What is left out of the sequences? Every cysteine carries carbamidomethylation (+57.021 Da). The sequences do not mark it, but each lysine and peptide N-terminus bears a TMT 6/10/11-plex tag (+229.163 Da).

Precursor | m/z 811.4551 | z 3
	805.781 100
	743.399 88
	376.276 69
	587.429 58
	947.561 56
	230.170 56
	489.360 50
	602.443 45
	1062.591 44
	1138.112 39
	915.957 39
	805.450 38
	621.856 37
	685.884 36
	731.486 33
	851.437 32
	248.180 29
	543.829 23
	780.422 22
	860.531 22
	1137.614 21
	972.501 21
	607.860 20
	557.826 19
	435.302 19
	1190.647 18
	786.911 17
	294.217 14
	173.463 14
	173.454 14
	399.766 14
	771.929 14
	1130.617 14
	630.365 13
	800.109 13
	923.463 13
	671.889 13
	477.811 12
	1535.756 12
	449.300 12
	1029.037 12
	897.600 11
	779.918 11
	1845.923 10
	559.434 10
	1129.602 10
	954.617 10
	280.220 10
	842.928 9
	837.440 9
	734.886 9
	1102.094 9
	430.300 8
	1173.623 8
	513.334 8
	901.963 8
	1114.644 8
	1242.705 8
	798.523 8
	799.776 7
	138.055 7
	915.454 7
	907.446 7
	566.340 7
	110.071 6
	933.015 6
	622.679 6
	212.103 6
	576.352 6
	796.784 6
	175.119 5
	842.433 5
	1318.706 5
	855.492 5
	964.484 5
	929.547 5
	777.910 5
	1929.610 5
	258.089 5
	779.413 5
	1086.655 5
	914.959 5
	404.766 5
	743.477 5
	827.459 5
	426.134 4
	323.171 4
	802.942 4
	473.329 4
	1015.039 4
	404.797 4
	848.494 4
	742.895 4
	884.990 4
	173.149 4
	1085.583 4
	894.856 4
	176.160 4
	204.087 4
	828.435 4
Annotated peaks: {"y1": 376.276, "y2": 489.360, "y3": 602.443, "y4": 731.486, "y5": 860.531, "y6": 947.561, "y7": 1062.591, "y8": 1190.647, "y9": 1318.706, "y11": 1535.756, "y14": 1845.923, "y14++": 923.463, "b1": 587.429, "b1++": 294.217, "b3": 798.523, "b3++": 399.766, "b4": 897.600, "b4++": 449.300, "b5": 954.617, "b5++": 477.811, "b6": 1114.644, "b6++": 557.826, "b7": 1242.705, "b7++": 621.856, "b8++": 685.884, "b9++": 743.399, "b10++": 786.911, "b11++": 851.437, "b12++": 915.957, "b13++": 972.501, "b14++": 1029.037, "y6-H2O": 929.547, "y8-NH3": 1173.623, "y14-NH3++": 914.959, "b9-NH3++": 734.886, "b10-H2O++": 777.910, "b11-H2O++": 842.433, "b11-NH3++": 842.928, "b12-NH3++": 907.446, "a1": 559.434, "a6": 1086.655, "precursor-H2O+++": 805.450, "precursor-NH3+++": 805.781, "internal PN": 212.103, "intact tag": 230.170, "y14-NH3++ isotope": 915.454}
Peptide matches: {"KPNVGCQQDSEELLK": 0.99}
Precursor mass error: +3.5 ppm
Protein: Ubiquitin-like modifier-activating enzyme 6 (UBA6, A0AVT1)
Taxon: Homo sapiens
Observed mass: 2431.343 Da

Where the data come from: The analysed material came from Homo sapiens. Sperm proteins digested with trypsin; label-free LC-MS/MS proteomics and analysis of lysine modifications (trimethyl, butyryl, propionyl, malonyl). The sample: material: sperm from semen; clinical group: normal. Digestion of the proteins employed trypsin. Instrument = Orbitrap Fusion; fragmentation = HCD.